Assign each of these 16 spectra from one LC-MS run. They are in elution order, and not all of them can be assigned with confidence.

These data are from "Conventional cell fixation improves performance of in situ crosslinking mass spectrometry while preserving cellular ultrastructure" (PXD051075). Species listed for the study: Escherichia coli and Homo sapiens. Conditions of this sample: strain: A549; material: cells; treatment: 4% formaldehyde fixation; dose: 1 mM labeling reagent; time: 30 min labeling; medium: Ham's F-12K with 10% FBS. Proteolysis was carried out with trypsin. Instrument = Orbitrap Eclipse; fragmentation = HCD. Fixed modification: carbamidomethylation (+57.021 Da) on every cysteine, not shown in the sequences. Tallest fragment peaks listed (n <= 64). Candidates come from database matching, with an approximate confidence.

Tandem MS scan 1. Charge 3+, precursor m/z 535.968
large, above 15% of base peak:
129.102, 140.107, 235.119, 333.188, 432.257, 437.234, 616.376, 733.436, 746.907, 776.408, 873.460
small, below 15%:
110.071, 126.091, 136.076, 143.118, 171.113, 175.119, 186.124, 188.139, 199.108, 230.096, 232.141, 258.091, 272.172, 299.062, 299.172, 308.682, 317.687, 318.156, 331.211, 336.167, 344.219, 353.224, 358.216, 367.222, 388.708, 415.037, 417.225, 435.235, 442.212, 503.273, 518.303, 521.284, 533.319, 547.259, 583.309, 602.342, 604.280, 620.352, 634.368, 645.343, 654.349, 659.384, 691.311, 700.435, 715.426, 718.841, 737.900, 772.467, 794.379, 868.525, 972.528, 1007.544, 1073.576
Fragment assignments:
| m/z | ion |
|---|---|
| 175.119 | y1 |
| 232.141 | y2 |
| 333.188 | y3 |
| 432.257 | y4 |
| 616.376 | y5 |
| 776.408 | y6 |
| 388.708 | y6++ |
| 873.460 | y7 |
| 437.234 | y7++ |
| 972.528 | y8 |
| 1073.576 | y9 |
| 654.349 | y11++ |
| 746.907 | y13++ |
| 171.113 | b2 |
| 533.319 | b5 |
| 634.368 | b6 |
| 317.687 | b6++ |
| 733.436 | b7 |
| 367.222 | b7++ |
| 645.343 | y11-H2O++ |
| 737.900 | y13-H2O++ |
| 308.682 | b6-H2O++ |
| 715.426 | b7-H2O |
| 358.216 | b7-H2O++ |
| 143.118 | a2 |
| 186.124 | internal GK |
| 230.096 | internal PC-CO |
| 235.119 | internal PH |
| 258.091 | internal PC |
| 318.156 | internal PHT-H2O |
| 336.167 | internal PHT |
| 435.235 | internal PHTV |
| 442.212 | internal PCK[Propionyl] |
| 110.071 | imm. H |
Best candidate: IGKPHTVPCK[Propionyl]VTGR (highly likely)
Bonds covered: 12 of 13; Protein match: Small ribosomal subunit protein uS5 (RPS2, P15880)

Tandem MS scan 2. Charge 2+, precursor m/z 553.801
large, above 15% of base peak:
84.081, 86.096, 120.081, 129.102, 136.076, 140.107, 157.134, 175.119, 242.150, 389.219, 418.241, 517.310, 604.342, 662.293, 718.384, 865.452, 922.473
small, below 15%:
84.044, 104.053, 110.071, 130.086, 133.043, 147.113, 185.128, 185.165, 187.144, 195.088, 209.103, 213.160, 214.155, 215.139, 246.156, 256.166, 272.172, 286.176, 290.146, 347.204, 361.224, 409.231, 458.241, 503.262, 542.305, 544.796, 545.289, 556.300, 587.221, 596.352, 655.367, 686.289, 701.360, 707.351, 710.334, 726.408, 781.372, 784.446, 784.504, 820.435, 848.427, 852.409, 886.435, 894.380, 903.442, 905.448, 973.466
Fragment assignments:
| m/z | ion |
|---|---|
| 175.119 | y1 |
| 246.156 | y2 |
| 347.204 | y3 |
| 418.241 | y4 |
| 517.310 | y5 |
| 604.342 | y6 |
| 718.384 | y7 |
| 865.452 | y8 |
| 922.473 | y9 |
| 185.128 | b1 |
| 242.150 | b2 |
| 389.219 | b3 |
| 503.262 | b4 |
| 701.360 | y7-NH3 |
| 848.427 | y8-NH3 |
| 905.448 | y9-NH3 |
| 157.134 | a1 |
| 214.155 | a2 |
| 361.224 | a3 |
| 544.796 | precursor-H2O++ |
| 545.289 | precursor-NH3++ |
| 84.081 | imm. K-NH3 |
| 120.081 | imm. F |
Best candidate: [Propionyl]-KGFNSVATAR (about even) / K[Propionyl]GFNSVATAR (about even)
Same sequence; the site is what is uncertain.
Protein match: Epoxide hydrolase 1 (EPHX1, P07099)

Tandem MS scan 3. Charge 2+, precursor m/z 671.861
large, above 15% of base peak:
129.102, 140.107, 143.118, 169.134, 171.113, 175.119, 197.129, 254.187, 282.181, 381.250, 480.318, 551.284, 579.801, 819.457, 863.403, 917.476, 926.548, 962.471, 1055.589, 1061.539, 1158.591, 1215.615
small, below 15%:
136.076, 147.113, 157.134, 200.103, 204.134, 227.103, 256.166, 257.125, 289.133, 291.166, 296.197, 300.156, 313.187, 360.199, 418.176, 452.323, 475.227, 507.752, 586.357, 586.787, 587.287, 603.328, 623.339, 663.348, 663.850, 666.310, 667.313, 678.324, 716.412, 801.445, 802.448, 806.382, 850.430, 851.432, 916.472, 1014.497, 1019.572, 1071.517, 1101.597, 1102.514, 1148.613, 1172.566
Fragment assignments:
| m/z | ion |
|---|---|
| 175.119 | y1 |
| 678.324 | y5 |
| 806.382 | y6 |
| 863.403 | y7 |
| 962.471 | y8 |
| 1061.539 | y9 |
| 1158.591 | y10 |
| 579.801 | y10++ |
| 282.181 | b2 |
| 381.250 | b3 |
| 480.318 | b4 |
| 157.134 | a1 |
| 254.187 | a2 |
| 452.323 | a4 |
| 663.348 | precursor-NH3++ |
| 169.134 | internal PV-CO |
| 197.129 | internal PV |
| 256.166 | internal VVG |
| 296.197 | internal PVV |
Best candidate: K[Propionyl]PVVGQCTIER (highly likely)
Bonds covered: 7 of 10; Protein match: Myoferlin (MYOF, Q9NZM1)

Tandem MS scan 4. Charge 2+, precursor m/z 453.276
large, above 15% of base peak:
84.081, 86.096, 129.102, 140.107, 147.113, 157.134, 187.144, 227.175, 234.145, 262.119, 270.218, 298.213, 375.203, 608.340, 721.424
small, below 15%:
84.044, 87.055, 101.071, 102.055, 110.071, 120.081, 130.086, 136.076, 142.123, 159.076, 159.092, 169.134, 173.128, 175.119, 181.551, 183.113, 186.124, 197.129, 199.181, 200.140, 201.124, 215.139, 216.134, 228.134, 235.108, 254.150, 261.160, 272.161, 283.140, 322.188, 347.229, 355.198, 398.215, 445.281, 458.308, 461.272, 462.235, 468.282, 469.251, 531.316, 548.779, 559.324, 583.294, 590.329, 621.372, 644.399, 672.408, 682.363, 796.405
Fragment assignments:
| m/z | ion |
|---|---|
| 147.113 | y1 |
| 234.145 | y2 |
| 347.229 | y3 |
| 461.272 | y4 |
| 608.340 | y5 |
| 721.424 | y6 |
| 298.213 | b2 |
| 445.281 | b3 |
| 559.324 | b4 |
| 672.408 | b5 |
| 129.102 | y1-H2O |
| 130.086 | y1-NH3 |
| 216.134 | y2-H2O |
| 590.329 | y5-H2O |
| 157.134 | a1 |
| 270.218 | a2 |
| 173.128 | internal LS-CO |
| 183.113 | internal LS-H2O |
| 200.140 | internal NL-CO |
| 201.124 | internal LS |
| 228.134 | internal NL |
| 261.160 | internal LF |
| 262.119 | internal FN |
| 375.203 | internal LFN |
| 462.235 | internal FNLS |
| 84.081 | imm. K-NH3 |
| 86.096 | imm. L/I |
| 87.055 | imm. N |
| 120.081 | imm. F |
Best candidate: K[Propionyl]LFNLSK (highly likely)
Bonds covered: 6 of 6; Protein match: Small ribosomal subunit protein eS6 (RPS6, P62753)

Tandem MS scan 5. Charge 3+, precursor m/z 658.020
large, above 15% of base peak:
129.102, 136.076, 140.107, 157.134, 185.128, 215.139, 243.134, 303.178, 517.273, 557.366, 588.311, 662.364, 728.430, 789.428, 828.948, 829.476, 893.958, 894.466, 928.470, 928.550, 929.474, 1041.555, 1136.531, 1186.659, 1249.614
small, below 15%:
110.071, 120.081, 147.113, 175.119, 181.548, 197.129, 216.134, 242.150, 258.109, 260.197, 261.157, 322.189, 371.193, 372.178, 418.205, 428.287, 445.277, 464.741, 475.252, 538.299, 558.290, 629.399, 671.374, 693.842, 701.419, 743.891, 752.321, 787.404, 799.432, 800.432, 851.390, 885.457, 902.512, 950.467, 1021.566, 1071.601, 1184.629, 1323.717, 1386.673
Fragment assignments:
| m/z | ion |
|---|---|
| 147.113 | y1 |
| 261.157 | y2 |
| 445.277 | y3 |
| 629.399 | y4 |
| 789.428 | y5 |
| 902.512 | y6 |
| 1186.659 | y9 |
| 1323.717 | y10 |
| 662.364 | y10++ |
| 743.891 | y11++ |
| 800.432 | y12++ |
| 828.948 | y13++ |
| 894.466 | y14++ |
| 185.128 | b2 |
| 129.102 | y1-H2O |
| 157.134 | a2 |
| 110.071 | imm. H |
| 136.076 | imm. Y |
Best candidate: ALMGLYHGQVLCK[Propionyl]K[Propionyl]NK (highly likely)
Bonds covered: 12 of 15; Protein match: Trifunctional enzyme subunit alpha, mitochondrial (HADHA, P40939)

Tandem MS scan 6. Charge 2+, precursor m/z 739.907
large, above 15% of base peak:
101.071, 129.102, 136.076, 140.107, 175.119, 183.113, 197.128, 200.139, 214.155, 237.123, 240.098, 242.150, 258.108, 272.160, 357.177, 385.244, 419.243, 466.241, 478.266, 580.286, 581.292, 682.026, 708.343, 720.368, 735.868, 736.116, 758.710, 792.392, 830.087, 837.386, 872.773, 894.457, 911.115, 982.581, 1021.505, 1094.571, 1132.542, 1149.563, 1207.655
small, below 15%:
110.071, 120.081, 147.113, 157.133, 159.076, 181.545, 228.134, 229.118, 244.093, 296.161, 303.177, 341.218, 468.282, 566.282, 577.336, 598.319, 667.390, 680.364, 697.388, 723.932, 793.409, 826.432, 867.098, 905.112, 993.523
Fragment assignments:
| m/z | ion |
|---|---|
| 147.113 | y1 |
| 478.266 | y4 |
| 577.336 | y5 |
| 793.409 | y7 |
| 894.457 | y8 |
| 993.523 | y9 |
| 1094.571 | y10 |
| 1207.655 | y11 |
| 272.160 | b2 |
| 385.244 | b3 |
| 129.102 | y1-H2O |
| 468.282 | b4-H2O |
| 120.081 | imm. F |
Best candidate: SK[Propionyl]ITVTSEVPFSK (highly likely)
Bonds covered: 8 of 12; Protein match: Large ribosomal subunit protein eL22 (RPL22, P35268)

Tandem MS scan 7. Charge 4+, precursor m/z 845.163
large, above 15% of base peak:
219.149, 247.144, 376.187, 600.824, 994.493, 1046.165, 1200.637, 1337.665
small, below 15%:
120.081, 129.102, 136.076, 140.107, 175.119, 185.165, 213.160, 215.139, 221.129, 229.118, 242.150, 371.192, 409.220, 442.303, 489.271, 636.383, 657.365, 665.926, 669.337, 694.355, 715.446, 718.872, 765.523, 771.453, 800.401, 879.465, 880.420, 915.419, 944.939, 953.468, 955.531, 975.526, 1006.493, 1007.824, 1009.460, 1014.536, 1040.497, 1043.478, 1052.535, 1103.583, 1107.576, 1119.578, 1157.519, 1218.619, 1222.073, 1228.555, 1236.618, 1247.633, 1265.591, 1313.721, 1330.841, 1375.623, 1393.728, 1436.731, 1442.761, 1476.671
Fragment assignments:
| m/z | ion |
|---|---|
| 175.119 | y1 |
| 636.383 | y5 |
| 879.465 | y7 |
| 994.493 | y8 |
| 1107.576 | y9 |
| 1236.618 | y10 |
| 1337.665 | y11 |
| 669.337 | y11++ |
| 1436.731 | y12 |
| 718.872 | y12++ |
| 800.401 | y13++ |
| 880.420 | y14++ |
| 944.939 | y15++ |
| 1009.460 | y16++ |
| 1222.073 | y21++ |
| 1265.591 | y22++ |
| 1007.824 | y26+++ |
| 1046.165 | y27+++ |
| 242.150 | b3 |
| 1119.578 | b11 |
| 1247.633 | b13 |
| 1218.619 | y10-H2O |
| 1014.536 | b10-H2O |
| 371.192 | internal DAK[Propionyl] |
| 136.076 | imm. Y |
Best candidate: GAIDAK[Propionyl]VHSPSGALEECYVTEIDQDKYAVR (highly likely)
Bonds covered: 18 of 29; Protein match: Filamin-A (FLNA, P21333)

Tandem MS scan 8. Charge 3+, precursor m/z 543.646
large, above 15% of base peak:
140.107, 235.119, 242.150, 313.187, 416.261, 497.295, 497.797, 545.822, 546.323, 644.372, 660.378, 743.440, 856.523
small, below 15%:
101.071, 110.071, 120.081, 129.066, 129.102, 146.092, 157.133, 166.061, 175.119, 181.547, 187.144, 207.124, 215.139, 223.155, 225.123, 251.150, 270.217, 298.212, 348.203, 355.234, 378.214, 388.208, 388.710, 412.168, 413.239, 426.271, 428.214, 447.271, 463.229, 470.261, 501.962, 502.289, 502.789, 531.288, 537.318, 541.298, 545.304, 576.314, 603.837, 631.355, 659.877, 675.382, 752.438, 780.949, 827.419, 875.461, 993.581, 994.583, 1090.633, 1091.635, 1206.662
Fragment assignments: none made
Best candidate: not identified

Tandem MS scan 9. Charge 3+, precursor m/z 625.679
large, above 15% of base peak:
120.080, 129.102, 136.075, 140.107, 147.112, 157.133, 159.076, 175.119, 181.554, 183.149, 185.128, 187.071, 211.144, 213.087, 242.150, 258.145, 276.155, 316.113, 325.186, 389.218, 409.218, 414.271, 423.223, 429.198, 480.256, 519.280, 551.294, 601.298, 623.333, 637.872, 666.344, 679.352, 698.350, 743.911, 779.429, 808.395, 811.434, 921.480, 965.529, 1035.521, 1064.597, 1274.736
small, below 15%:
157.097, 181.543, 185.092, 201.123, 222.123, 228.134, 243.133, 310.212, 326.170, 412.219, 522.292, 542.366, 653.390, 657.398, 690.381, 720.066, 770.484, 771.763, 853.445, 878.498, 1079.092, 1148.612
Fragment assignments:
| m/z | ion |
|---|---|
| 147.112 | y1 |
| 276.155 | y2 |
| 519.280 | y4 |
| 666.344 | y5 |
| 779.429 | y6 |
| 878.498 | y7 |
| 965.529 | y8 |
| 1064.597 | y9 |
| 1274.736 | y11 |
| 637.872 | y11++ |
| 743.911 | y13++ |
| 389.218 | b3 |
| 601.298 | b5 |
| 698.350 | b6 |
| 811.434 | b7 |
| 129.102 | y1-H2O |
| 258.145 | y2-H2O |
| 310.212 | internal PIV |
| 326.170 | internal DPI |
| 423.223 | internal PDPI |
| 522.292 | internal PDPIV |
| 120.080 | imm. F |
Best candidate: FGK[Propionyl]PDPIVSVIFKDEK (more likely than not)

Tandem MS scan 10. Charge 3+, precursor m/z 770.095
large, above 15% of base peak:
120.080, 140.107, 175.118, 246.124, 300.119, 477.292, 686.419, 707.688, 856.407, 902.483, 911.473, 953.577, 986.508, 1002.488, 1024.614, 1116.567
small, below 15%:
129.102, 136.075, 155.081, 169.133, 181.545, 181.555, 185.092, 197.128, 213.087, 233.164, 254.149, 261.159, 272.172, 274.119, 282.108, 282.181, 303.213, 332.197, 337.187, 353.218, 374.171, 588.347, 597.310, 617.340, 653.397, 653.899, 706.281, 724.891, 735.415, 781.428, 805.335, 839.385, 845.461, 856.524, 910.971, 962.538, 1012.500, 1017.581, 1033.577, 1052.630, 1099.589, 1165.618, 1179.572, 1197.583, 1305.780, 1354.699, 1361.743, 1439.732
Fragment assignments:
| m/z | ion |
|---|---|
| 175.118 | y1 |
| 686.419 | y6 |
| 856.524 | y8 |
| 953.577 | y9 |
| 477.292 | y9++ |
| 1024.614 | y10 |
| 1305.780 | y12 |
| 653.397 | y12++ |
| 1017.581 | y19++ |
| 274.119 | b2 |
| 1002.488 | b9 |
| 1354.699 | b12 |
| 246.124 | a2 |
| 353.218 | internal PK[Propionyl]A |
| 653.899 | y12++ isotope |
Best candidate: SWGTEKVDVPK[Propionyl]APGLGLVLER as its M+1 isotope (about even)

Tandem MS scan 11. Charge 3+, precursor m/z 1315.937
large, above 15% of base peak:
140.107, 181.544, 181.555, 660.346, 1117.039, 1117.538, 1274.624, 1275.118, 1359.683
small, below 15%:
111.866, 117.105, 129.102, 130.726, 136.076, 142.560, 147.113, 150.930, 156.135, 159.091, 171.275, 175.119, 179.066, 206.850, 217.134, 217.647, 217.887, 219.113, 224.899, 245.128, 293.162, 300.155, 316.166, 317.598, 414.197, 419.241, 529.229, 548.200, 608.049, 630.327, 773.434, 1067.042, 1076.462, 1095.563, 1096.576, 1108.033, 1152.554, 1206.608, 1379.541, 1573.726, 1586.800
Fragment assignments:
| m/z | ion |
|---|---|
| 175.119 | y1 |
| 419.241 | y3 |
| 660.346 | y6 |
| 773.434 | y7 |
| 1095.563 | y11 |
| 1359.683 | y13 |
| 1586.800 | y15 |
| 1117.039 | y21++ |
| 1152.554 | y22++ |
| 1274.624 | y24++ |
| 414.197 | b3 |
| 529.229 | b4 |
| 245.128 | y4-NH3++ |
| 1108.033 | y21-H2O++ |
| 1379.541 | b12-NH3 |
| 316.166 | internal PFA |
| 548.200 | internal PGDYD |
| 136.076 | imm. Y |
| 1096.576 | y11 isotope |
| 1117.538 | y21++ isotope |
| 1275.118 | y24++ isotope |
Best candidate: DNK[Propionyl]DGSCSAEYIPFAPGDYDVNITYGGAHIPGSPFR as its M+2 isotope (about even)

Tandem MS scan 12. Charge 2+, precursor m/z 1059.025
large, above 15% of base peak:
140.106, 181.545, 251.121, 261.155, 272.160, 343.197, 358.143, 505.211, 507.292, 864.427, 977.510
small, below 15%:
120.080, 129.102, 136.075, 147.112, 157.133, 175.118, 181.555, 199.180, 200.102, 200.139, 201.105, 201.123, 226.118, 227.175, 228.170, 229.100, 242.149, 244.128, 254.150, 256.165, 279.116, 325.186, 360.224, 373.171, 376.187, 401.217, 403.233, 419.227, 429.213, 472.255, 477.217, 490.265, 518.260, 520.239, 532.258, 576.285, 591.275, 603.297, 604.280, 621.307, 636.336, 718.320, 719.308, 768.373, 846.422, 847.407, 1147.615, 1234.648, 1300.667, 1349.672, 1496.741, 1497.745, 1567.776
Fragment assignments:
| m/z | ion |
|---|---|
| 147.112 | y1 |
| 261.155 | y2 |
| 360.224 | y3 |
| 507.292 | y4 |
| 636.336 | y5 |
| 864.427 | y7 |
| 977.510 | y8 |
| 1147.615 | y10 |
| 1234.648 | y11 |
| 1349.672 | y12 |
| 1496.741 | y13 |
| 1567.776 | y14 |
| 279.116 | b2 |
| 621.307 | b5 |
| 768.373 | b6 |
| 129.102 | y1-H2O |
| 244.128 | y2-NH3 |
| 343.197 | y3-NH3 |
| 490.265 | y4-NH3 |
| 846.422 | y7-H2O |
| 847.407 | y7-NH3 |
| 532.258 | b4-H2O |
| 603.297 | b5-H2O |
| 604.280 | b5-NH3 |
| 251.121 | a2 |
| 199.180 | internal II-CO |
| 201.105 | internal PM-CO |
| 227.175 | internal II |
| 228.170 | internal K[Propionyl]A-CO |
| 229.100 | internal PM |
| 254.150 | internal SK[Propionyl]-H2O |
| 256.165 | internal K[Propionyl]A |
| 272.160 | internal SK[Propionyl] |
| 358.143 | internal PME |
| 373.171 | internal DSGI |
| 376.187 | internal EFV |
| 401.217 | internal FSK[Propionyl]-H2O |
| 403.233 | internal K[Propionyl]AF |
| 419.227 | internal FSK[Propionyl] |
| 505.211 | internal PMEF |
| 518.260 | internal K[Propionyl]AFD |
| 718.320 | internal PMEFVN |
| 120.080 | imm. F |
| 1497.745 | y13 isotope |
Best candidate: MFSK[Propionyl]AFDSGIIPMEFVNK (highly likely)
Bonds covered: 13 of 17; Protein match: ATP-citrate synthase (ACLY, P53396)

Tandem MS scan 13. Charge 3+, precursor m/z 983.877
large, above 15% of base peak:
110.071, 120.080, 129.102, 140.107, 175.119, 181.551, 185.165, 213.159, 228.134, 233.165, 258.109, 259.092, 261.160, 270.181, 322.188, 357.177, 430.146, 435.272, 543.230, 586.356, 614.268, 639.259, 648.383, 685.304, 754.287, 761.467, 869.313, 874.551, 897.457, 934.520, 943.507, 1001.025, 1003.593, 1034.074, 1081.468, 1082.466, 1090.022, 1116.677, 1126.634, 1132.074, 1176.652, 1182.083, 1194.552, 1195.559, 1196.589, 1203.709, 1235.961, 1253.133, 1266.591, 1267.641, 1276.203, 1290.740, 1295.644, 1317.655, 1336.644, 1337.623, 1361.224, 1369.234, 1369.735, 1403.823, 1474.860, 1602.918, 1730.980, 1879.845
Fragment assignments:
| m/z | ion |
|---|---|
| 175.119 | y1 |
| 322.188 | y2 |
| 435.272 | y3 |
| 648.383 | y5 |
| 761.467 | y6 |
| 874.551 | y7 |
| 1003.593 | y8 |
| 1116.677 | y9 |
| 1203.709 | y10 |
| 1290.740 | y11 |
| 1403.823 | y12 |
| 1474.860 | y13 |
| 1602.918 | y14 |
| 1730.980 | y15 |
| 934.520 | y16++ |
| 1034.074 | y18++ |
| 1176.652 | y20++ |
| 1276.203 | y22++ |
| 1369.234 | y24++ |
| 213.159 | b2 |
| 270.181 | b3 |
| 185.165 | a2 |
| 228.134 | internal LN |
| 233.165 | internal LF-CO |
| 258.109 | internal GEA |
| 261.160 | internal LF |
| 110.071 | imm. H |
| 120.080 | imm. F |
| 1369.735 | y24++ isotope |
Best candidate: VLGEAQTK[Propionyl]AQHQQALSSLELLNVLFR (highly likely)
Bonds covered: 20 of 25; Protein match: Myb-binding protein 1A (MYBBP1A, Q9BQG0)

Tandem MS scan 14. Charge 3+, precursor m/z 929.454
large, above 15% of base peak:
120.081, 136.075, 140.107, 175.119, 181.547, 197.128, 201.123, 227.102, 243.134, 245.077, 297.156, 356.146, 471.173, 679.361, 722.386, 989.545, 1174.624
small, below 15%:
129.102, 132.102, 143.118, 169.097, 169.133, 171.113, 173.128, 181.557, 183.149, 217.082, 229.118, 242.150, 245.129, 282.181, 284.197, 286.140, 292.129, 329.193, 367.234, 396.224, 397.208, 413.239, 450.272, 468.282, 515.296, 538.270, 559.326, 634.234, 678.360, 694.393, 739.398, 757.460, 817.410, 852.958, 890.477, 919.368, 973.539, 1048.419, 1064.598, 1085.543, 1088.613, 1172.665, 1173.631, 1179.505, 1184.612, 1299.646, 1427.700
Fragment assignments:
| m/z | ion |
|---|---|
| 132.102 | y1 |
| 1179.505 | y10 |
| 292.129 | b3 |
| 538.270 | b5 |
| 722.386 | b6 |
| 890.477 | b8 |
| 989.545 | b9 |
| 1088.613 | b10 |
| 852.958 | b16++ |
| 243.134 | y2-H2O |
| 694.393 | a6 |
| 286.140 | internal GLD |
| 356.146 | internal PEE |
| 367.234 | internal PAVV |
| 468.282 | internal PAVVT |
| 471.173 | internal PEED |
| 634.234 | internal PEEDY |
| 120.081 | imm. F |
| 136.075 | imm. Y |
Best candidate: YGAFVK[Propionyl]PAVVTVGDFPEEDYGLDEI (about even)

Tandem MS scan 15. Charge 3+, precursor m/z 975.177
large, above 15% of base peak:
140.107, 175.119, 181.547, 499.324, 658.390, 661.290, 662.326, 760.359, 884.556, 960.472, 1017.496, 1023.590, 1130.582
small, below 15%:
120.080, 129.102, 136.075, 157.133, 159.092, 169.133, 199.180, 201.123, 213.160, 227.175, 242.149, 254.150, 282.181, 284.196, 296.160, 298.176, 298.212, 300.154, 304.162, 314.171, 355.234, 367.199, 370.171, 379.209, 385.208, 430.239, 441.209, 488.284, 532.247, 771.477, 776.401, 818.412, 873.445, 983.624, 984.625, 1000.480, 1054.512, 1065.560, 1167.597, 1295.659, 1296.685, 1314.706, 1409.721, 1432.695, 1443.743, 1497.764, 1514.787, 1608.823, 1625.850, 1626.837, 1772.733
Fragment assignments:
| m/z | ion |
|---|---|
| 175.119 | y1 |
| 304.162 | y2 |
| 532.247 | y4 |
| 661.290 | y5 |
| 760.359 | y6 |
| 873.445 | y7 |
| 960.472 | y8 |
| 1017.496 | y9 |
| 1130.582 | y10 |
| 1314.706 | y11 |
| 1443.743 | y12 |
| 1514.787 | y13 |
| 1054.512 | b10 |
| 1167.597 | b11 |
| 1295.659 | b12 |
| 1608.823 | b15 |
| 1296.685 | y11-H2O |
| 1497.764 | y13-NH3 |
| 300.154 | a3 |
| 296.160 | internal LAE-H2O |
| 298.212 | internal LAL |
| 314.171 | internal LAE |
| 355.234 | internal LQL |
| 367.199 | internal AEK[Propionyl]-H2O |
| 385.208 | internal AEK[Propionyl] |
Best candidate: TEPTAQQNLALQLAEK[Propionyl]LGSLVENNER as its M+1 isotope (highly likely)
Bonds covered: 15 of 25

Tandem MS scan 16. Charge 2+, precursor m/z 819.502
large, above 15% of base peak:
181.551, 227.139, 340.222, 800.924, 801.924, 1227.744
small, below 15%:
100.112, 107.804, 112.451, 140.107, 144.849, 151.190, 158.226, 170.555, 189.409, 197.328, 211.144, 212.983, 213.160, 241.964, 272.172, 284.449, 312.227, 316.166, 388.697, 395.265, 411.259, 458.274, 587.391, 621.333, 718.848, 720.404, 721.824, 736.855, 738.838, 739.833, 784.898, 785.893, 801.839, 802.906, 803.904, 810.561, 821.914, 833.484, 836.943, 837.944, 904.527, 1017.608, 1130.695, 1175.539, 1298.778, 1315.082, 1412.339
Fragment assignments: none made
Best candidate: no confident match